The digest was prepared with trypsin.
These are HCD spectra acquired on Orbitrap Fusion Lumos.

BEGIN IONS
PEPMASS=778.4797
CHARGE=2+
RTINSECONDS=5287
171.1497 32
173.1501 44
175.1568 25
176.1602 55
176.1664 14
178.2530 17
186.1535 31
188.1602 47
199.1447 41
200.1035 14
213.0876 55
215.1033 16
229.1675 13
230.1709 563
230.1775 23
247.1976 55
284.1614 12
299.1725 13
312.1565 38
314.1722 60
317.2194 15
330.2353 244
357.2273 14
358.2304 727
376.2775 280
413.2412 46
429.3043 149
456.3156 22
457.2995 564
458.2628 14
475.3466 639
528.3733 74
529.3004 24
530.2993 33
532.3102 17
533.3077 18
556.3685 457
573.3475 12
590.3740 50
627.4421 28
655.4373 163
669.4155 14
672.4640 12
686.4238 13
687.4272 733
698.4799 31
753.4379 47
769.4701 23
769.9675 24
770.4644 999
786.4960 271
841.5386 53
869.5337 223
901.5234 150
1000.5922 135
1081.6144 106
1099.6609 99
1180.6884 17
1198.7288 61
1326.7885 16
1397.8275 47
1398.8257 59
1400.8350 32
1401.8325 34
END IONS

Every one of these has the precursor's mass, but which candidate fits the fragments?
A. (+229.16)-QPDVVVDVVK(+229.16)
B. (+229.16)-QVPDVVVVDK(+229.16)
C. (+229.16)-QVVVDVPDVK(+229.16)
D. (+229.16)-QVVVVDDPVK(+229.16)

C - (+229.16)-QVVVDVPDVK(+229.16).

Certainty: almost certain
Assignments: 770.46 b5+, 687.43 y4+, 358.23 b1+, 475.35 y2+, 457.30 b2+, 230.17 cleaved tag, 556.37 b3+, 376.28 y1+, 786.50 y5+, 330.24 a1+, 869.53 b6+, 655.44 b4+, 901.52 y6+, 429.30 a2+, 1000.59 y7+, 1081.61 b8+, 1099.66 y8+, 528.37 a3+, 1198.73 y9+, 314.17 VVD internal, 213.09 PD internal, 841.54 a6+, 590.37 y3+, 753.44 b5-NH3+, 413.24 VVVD internal, 199.14 VV internal, 312.16 DVP internal, 171.15 VV-CO internal, 627.44 a4+, 769.97 p-NH3++, 769.47 p-H2O++, 1180.69 b9+, 215.10 VD internal, 669.42 y4-H2O+, 573.35 y3-NH3+